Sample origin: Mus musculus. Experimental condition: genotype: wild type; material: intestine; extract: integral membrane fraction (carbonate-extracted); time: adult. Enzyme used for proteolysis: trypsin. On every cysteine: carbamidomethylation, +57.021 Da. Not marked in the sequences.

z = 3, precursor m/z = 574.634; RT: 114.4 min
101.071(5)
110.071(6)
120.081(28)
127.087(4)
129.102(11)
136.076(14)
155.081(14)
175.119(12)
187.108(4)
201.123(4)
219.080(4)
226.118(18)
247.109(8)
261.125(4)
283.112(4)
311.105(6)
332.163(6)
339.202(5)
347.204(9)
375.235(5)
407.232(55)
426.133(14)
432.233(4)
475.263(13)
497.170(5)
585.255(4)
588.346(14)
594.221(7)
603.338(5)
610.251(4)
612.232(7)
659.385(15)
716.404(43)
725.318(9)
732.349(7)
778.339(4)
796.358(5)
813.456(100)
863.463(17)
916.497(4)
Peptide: M(ox)YDSVLALPGALQATR
Estimated probability: 0.99
Chemical formula: C75H124N20O24S; Matched intensity: 77%; Bonds covered: 12 of 15; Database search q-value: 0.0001; Protein: Claudin-7 (Cldn7, Q9Z261); Order not fixed by the main ion series: M1-Y2, S4-V5, A14-T15
Fragment ions: 101.071: Imm-Q | 127.087: PG-CO internal | 136.076: Imm-Y | 155.081: PG internal | 175.119: y1 | 187.108: SV internal | 226.118: PGA internal | 247.109: b2-CH4SO | 283.112: a2 | 311.105: b2 | 339.202: ALPG internal | 347.204: y3 | 407.232: y8^2+ | 426.133: b3 | 475.263: y4 | 588.346: y5 | 594.221: b5-H2O | 612.232: b5 | 659.385: y6 | 716.404: y7 | 725.318: b6 | 778.339: b7-H2O | 796.358: b7 | 813.456: y8